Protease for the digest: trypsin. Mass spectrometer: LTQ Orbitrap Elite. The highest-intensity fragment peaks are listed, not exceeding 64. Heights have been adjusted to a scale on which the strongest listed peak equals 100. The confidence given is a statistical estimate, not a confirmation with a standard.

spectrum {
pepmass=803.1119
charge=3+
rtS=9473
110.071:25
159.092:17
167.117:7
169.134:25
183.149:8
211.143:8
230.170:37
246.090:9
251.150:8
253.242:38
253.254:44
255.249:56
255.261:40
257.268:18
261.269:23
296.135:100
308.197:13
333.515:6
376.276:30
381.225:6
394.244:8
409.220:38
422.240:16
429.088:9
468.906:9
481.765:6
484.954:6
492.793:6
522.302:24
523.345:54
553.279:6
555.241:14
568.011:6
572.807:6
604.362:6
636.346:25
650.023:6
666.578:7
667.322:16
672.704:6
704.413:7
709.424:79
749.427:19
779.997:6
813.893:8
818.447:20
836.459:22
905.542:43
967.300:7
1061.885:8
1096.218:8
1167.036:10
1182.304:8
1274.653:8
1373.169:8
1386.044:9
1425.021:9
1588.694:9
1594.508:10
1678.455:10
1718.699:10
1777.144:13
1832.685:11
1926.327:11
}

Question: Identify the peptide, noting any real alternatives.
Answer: SAHILNLSPPLNMNPVWFK[+229.1629]
ID confidence: 99%
Also possible: none

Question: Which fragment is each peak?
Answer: {"H immonium": 110.071, "W immonium": 159.092, "internal PL-CO": 183.149, "internal PL": 211.143, "tag ion": 230.170, "internal NM": 246.090, "internal HI": 251.150, "b3": 296.135, "internal PPL": 308.197, "y1": 376.276, "a4": 381.225, "b4": 409.220, "internal PPLN": 422.240, "b5": 522.302, "y2": 523.345, "internal PPLNM": 553.279, "b6": 636.346, "internal PPLNMN": 667.322, "y3": 709.424, "b7": 749.427, "b8-H2O": 818.447, "b8": 836.459, "y5": 905.542}

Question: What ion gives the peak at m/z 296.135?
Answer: That peak, m/z 296.135, is b3: the first 3 residues (SAH), charge 1+.

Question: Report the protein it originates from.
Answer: Hydroxysteroid dehydrogenase-like protein 2 (A0A3Q2CZ52), residues 145 to 163 (not unique: other genes encoding it, 1).

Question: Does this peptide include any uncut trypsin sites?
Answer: No site was missed.